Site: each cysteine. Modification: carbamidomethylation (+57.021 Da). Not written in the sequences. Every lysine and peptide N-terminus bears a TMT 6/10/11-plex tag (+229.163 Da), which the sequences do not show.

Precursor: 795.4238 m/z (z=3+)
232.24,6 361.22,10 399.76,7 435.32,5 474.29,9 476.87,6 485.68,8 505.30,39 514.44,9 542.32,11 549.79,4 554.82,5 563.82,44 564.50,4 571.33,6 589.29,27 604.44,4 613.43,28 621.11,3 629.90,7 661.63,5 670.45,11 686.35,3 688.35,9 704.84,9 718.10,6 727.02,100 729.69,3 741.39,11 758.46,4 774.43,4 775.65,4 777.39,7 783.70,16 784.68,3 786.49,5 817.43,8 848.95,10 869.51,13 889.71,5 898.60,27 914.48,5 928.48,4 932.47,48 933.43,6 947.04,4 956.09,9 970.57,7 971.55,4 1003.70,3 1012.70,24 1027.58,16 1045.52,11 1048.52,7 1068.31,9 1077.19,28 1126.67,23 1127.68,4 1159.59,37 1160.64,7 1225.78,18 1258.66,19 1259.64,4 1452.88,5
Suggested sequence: LAQQAGATGVVNIDEVDLEGR (confidence 0.99)
Modifications: only the fixed ones | Mass error: -2.1 ppm | Bonds covered: 15 of 20 | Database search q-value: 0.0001 | From protein: Lamin B2 (Lmnb2, D3ZLC1) | Protein positions: 460-480 | Taxon: Rattus norvegicus
Marked peaks: 232.24 [y2]; 361.22 [y3]; 474.29 [y4]; 514.44 [a3 or b9 2+]; 542.32 [b3]; 554.82 [b10-H2O 2+]; 563.82 [b10 2+]; 589.29 [y5]; 604.44 [b11-H2O 2+]; 613.43 [b11 2+]; 629.90 [y11 2+]; 670.45 [b4 or b12 2+]; 688.35 [y6]; 718.10 [b13-H2O 2+]; 727.02 [b13 2+]; 741.39 [b5]; 758.46 [y14 2+]; 817.43 [y7]; 848.95 [b15 2+ or y17-H2O 2+]; 869.51 [b7]; 898.60 [b16 2+]; 914.48 [y8-H2O]; 932.47 [y8]; 933.43 [y8 iso1]; 947.04 [b17-H2O 2+]; 956.09 [b17 2+]; 970.57 [b8]; 971.55 [b8 iso1]; 1003.70 [b18-H2O 2+]; 1012.70 [b18 2+ or y20-H2O 2+]; 1027.58 [b9]; 1045.52 [y9]; 1068.31 [b19-H2O 2+]; 1077.19 [b19 2+]; 1126.67 [b10]; 1127.68 [b10 iso1]; 1159.59 [y10]; 1160.64 [y10 iso1]; 1225.78 [b11]; 1258.66 [y11]; 1259.64 [y11 iso1]; 1452.88 [b13]

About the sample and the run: Sample species: Rattus norvegicus. The sample: strain: Han Wistar (RjHan:WI); time: 12 weeks on diet; diet: CDAA and CSAA animals mixed in one TMT plex. Proteins were subjected to digestion with trypsin. The instrument was Orbitrap Fusion Lumos, and the fragmentation method was CID. Expect fragment mass errors of up to 0.5 m/z.